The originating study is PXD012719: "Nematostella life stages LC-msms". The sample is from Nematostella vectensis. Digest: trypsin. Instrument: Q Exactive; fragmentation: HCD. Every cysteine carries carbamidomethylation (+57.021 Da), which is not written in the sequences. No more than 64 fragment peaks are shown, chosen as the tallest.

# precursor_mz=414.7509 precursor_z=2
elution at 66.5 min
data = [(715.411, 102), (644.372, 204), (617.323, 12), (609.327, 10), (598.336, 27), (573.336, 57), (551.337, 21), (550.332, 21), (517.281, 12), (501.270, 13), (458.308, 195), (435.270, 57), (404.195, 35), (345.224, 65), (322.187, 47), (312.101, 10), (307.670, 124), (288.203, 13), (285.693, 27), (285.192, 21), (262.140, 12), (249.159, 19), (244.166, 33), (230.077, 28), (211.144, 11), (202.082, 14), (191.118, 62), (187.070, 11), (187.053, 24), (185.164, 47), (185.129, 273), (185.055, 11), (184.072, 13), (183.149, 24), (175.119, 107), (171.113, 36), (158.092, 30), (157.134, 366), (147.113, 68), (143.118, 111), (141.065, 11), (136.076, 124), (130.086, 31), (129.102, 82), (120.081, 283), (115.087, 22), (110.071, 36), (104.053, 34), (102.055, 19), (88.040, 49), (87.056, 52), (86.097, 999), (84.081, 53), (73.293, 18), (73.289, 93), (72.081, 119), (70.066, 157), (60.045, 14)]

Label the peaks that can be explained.
175.12 (y1 +R), 288.20 (y2 +L), 345.22 (y3 +G), 458.31 (y4 +L), 573.34 (y5 +D), 644.37 (y6 +A), 715.41 (y7 +A), 185.13 (b2 +LA), 158.09 (y1-17), 157.13 (a2), 143.12 (int(LG-28)), 171.11 (int(LG)), 187.07 (int(AD)), 86.10 (imm(L/I)), 88.04 (imm(D))

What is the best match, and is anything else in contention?
LAADLGLR 99%

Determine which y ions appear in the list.
y1, y2, y3, y4, y5, y6 and y7.